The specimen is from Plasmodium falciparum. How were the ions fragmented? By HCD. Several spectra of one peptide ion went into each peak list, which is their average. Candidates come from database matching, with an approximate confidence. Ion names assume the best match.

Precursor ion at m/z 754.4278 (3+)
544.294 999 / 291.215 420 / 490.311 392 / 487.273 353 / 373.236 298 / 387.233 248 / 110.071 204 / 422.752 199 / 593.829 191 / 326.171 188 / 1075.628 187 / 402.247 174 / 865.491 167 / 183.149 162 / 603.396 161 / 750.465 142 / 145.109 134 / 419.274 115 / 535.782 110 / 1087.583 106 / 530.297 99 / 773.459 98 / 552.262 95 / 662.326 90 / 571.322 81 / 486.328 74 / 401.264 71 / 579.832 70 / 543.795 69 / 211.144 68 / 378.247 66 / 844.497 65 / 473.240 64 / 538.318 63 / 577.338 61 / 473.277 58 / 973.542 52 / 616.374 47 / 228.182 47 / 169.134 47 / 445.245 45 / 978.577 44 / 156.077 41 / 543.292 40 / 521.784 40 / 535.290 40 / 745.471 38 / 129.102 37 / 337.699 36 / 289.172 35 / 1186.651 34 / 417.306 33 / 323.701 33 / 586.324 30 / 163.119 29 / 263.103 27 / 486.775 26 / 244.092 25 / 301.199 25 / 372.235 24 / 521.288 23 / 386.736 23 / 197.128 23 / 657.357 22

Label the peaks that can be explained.
291.215 [y1 +K(+144.10)], 419.274 [y2 +Q], 490.311 [y3 +A], 603.396 [y4 +L], 750.465 [y5 +F], 865.491 [y6 +D], 978.577 [y7 +I], 1075.628 [y8 +P], 538.318 [y8(2+)], 417.306 [b1 +(+144.10)-K(+144.10)], 577.338 [b2 +C(+57.02)], 289.172 [b2(2+)], 337.699 [b3(2+) +P], 773.459 [b4 +V], 387.233 [b4(2+)], 844.497 [b5 +A], 422.752 [b5(2+)], 973.542 [b6 +E], 487.273 [b6(2+)], 1087.583 [b7 +N], 544.294 [b7(2+)], 1186.651 [b8 +V], 593.829 [b8(2+)], 401.264 [y2-H2O], 402.247 [y2-NH3], 657.357 [b3-NH3], 535.290 [b7-H2O(2+)], 535.782 [b7-NH3(2+)], 745.471 [a4], 169.134 [int(PV-CO)], 183.149 [int(PI-CO)], 197.128 [int(PV)], 211.144 [int(PI)], 244.092 [int(EN)], 263.103 [int(DF)], 326.171 [int(PID)], 473.240 [int(PIDF)], 586.324 [int(PIDFL)], 145.109 [tag ion]

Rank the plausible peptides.
(+144.10)-K(+144.10)C(+57.02)PVAENVPIDFLAQK(+144.10)
Match confidence: very strong, 99%

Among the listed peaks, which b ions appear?
b1, b2, b3, b4, b5, b6, b7 and b8.